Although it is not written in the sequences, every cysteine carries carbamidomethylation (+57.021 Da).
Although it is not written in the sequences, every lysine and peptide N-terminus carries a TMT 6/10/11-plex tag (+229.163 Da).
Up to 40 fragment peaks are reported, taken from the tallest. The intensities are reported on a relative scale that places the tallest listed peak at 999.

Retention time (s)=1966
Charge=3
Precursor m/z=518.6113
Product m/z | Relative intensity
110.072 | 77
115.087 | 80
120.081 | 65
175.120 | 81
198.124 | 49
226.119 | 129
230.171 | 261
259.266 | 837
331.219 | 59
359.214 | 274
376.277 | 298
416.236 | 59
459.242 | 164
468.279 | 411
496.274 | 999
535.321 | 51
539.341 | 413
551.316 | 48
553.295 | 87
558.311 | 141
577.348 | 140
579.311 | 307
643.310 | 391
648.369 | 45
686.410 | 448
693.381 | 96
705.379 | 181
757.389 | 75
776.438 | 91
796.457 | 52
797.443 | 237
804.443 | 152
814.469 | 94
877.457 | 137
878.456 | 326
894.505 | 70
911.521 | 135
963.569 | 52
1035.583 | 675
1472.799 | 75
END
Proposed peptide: EHM[Oxidation]PQFYK
Certainty: high
PTMs: oxidation on M3
Formula: C66[13C]8H110N14[15N]2O18S
Precursor error: +0.4 ppm
Bonds covered: 7 of 7
Protein match: Glucose-1-phosphate thymidylyltransferase (rmlA, P39629)
Position in protein: 56-63
Order not fixed by the main ion series: none
Fragment matches: imm. H (110.07); imm. F (120.08); int. PQ-CO (198.12); int. PQ (226.12); cleaved tag (230.17); a1 (331.22); b1 (359.21); y1 (376.28); a2 (468.28); b2 (496.27); y2 (539.34); b3-CH4SO (579.31); b3 (643.31); y3 (686.41); y4-H2O (796.46); y4-NH3 (797.44); y4 (814.47); y5 (911.52)

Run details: Sample source (organism): Bacillus subtilis PY79. Sample details: strain: PY79; material: mature spores; extract: high pH reversed-phase peptide fraction; fraction: 4. Enzyme used for proteolysis: trypsin. Recorded on Orbitrap Fusion.